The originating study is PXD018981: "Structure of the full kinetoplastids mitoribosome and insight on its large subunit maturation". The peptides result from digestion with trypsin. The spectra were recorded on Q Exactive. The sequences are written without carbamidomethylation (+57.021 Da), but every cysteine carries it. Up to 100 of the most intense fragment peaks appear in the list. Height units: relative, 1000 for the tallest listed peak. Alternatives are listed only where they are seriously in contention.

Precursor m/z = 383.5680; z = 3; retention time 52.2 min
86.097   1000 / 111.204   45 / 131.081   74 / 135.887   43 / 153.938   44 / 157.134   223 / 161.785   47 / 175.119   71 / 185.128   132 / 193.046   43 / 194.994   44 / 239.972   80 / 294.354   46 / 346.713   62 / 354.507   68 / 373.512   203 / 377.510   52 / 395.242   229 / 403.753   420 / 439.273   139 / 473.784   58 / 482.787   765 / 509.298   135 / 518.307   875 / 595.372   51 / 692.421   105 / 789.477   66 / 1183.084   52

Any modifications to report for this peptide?
None to report.

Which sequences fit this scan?
IASAPPARIPR
Assignment confidence: confident, 99%

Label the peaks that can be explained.
ion	m/z
imm. L/I	86.097
a2	157.134
y1	175.119
b2	185.128
y6-NH3++	346.713
y7-NH3++	395.242
y7++	403.753
y9-H2O++	473.784
y9++	482.787
y10-H2O++	509.298
y10++	518.307
y5-NH3	595.372
y6-NH3	692.421
y7-NH3	789.477

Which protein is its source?
Treble clef zinc finger domain-containing protein (C3747_2g119, A0A2V2XL05, Trypanosoma cruzi), residues 243 to 253.

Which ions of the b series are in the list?
b2.